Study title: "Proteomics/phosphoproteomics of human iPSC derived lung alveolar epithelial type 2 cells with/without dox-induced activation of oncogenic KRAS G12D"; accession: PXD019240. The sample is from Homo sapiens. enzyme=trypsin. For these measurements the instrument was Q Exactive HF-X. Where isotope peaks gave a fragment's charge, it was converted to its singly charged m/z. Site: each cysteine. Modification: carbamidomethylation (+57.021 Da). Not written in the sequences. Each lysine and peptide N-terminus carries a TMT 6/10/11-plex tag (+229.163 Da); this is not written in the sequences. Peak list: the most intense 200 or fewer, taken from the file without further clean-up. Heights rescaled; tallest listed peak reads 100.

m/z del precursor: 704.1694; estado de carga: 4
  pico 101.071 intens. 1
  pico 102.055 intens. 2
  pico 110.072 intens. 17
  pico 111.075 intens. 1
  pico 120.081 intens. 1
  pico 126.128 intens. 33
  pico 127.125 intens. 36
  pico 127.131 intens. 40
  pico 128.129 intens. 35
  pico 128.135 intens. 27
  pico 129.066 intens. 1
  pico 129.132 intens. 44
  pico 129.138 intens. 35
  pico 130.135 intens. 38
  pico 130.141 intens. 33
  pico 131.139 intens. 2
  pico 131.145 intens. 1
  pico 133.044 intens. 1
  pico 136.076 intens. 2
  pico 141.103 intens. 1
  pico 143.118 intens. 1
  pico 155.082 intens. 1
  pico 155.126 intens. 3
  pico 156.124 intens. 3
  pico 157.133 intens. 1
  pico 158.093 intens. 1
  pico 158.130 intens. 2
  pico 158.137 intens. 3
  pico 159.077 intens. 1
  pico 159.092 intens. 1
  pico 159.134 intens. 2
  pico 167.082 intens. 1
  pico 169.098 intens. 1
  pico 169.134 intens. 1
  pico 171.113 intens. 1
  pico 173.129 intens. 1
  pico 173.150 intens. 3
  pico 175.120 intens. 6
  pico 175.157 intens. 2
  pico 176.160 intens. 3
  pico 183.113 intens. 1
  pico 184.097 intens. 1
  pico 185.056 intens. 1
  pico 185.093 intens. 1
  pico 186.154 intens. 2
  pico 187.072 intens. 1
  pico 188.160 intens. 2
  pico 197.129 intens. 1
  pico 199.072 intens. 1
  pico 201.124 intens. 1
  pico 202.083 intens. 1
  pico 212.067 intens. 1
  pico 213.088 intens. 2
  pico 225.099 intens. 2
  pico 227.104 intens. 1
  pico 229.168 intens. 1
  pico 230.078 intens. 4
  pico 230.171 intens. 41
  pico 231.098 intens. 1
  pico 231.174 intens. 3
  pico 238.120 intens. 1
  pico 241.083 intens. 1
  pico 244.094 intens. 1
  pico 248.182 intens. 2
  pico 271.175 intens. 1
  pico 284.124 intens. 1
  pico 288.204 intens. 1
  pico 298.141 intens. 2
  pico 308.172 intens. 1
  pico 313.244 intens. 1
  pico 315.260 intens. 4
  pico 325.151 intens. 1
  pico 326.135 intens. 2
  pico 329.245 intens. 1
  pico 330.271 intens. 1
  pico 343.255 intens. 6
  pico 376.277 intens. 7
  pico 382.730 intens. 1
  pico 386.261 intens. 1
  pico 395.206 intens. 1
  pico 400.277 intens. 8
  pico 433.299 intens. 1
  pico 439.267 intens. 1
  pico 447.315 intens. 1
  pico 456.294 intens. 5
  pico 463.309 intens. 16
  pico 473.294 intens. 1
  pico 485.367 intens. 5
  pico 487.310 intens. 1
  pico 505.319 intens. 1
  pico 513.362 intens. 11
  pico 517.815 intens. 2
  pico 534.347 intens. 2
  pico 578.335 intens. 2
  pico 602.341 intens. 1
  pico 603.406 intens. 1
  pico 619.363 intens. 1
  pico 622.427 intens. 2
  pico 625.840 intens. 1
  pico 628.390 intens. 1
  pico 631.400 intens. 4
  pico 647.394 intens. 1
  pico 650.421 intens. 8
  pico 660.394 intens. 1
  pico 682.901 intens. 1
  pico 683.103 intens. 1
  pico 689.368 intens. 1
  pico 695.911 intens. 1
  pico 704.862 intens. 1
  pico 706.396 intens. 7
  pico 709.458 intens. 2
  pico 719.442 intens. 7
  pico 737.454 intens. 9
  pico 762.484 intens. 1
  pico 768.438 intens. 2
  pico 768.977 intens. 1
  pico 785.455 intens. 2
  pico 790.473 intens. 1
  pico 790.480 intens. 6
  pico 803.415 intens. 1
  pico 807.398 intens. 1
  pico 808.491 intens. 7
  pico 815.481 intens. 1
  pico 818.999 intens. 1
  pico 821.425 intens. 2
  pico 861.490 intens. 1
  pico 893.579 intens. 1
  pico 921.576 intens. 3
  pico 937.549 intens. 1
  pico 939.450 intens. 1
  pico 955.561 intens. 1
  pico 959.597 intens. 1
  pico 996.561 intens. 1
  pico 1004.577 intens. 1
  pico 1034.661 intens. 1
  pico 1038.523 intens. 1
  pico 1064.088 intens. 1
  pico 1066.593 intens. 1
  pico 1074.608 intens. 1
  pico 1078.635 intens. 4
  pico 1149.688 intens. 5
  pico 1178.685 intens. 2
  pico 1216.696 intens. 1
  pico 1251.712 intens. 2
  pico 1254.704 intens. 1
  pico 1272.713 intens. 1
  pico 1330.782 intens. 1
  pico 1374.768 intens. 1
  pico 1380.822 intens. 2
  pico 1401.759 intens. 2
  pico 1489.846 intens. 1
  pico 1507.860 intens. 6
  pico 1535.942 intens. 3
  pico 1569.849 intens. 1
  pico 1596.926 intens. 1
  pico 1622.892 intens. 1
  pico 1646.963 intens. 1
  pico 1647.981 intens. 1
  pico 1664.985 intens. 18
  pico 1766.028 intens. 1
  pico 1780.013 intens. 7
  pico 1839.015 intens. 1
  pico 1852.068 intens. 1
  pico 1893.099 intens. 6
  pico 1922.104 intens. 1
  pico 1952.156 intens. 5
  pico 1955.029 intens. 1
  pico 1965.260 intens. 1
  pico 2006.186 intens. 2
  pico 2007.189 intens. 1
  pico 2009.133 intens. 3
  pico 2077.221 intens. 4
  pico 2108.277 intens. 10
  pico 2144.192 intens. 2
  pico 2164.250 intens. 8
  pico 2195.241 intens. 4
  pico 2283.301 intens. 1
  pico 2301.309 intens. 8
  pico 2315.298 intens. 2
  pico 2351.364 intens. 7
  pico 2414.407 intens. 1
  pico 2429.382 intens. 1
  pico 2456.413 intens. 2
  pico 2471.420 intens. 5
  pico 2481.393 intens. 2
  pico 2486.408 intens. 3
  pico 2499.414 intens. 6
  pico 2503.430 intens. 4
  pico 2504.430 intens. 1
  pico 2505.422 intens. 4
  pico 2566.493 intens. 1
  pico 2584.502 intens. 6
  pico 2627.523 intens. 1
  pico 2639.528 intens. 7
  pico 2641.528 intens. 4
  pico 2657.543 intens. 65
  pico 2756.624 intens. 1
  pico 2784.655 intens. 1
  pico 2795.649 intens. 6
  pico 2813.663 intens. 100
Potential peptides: {"LGIHSALLDEKKDQDSK": "99%"}
PTMs: only the fixed ones | Formula: C113[13C]16H217N27[15N]4O37 | Monoisotopic mass: 2812.6470 Da | Explained intensity: 71% | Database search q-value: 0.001 | From protein: Glutaredoxin-related protein 5, mitochondrial (GLRX5, Q86SX6) | Position in protein: 141-157 | Species: Homo sapiens
Ions assigned: 101.071: imm Q, 102.055: imm E, 110.072: imm H, 111.075: imm H isotope, 126.128: reporter, 127.125: reporter, 127.131: reporter, 128.129: reporter, 128.135: reporter, 129.132: reporter, 129.138: reporter, 130.135: reporter, 130.141: reporter, 131.139: reporter, 131.145: reporter, 230.171: tag ion, 231.174: tag ion isotope, 308.172: int. GIH, 315.260: a1, 343.255: b1, 376.277: y1, 395.206: int. GIHS, 400.277: b2, 463.309: y2, 485.367: a3, 513.362: b3, 578.335: y3, 602.341: int. DEK, 622.427: a4, 650.421: b4, 689.368: y4-NH3, 706.396: y4, 709.458: a5, 719.442: b5-H2O, 737.454: b5, 790.480: b6-H2O, 803.415: y5-H2O, 808.491: b6, 821.425: y5, 893.579: a7, 921.576: b7, 959.597: int. DEKK, 1034.661: b8, 1149.688: b9, 1178.685: y6, 1535.942: y7, 1646.963: y8-H2O, 1664.985: y8, 1780.013: y9, 1893.099: y10, 2006.186: y11, 2007.189: y11 isotope, 2077.221: y12, 2108.277: b13, 2164.250: y13, 2283.301: y14-H2O, 2301.309: y14, 2351.364: b15, 2414.407: y15, 2471.420: y16, 2813.663: parent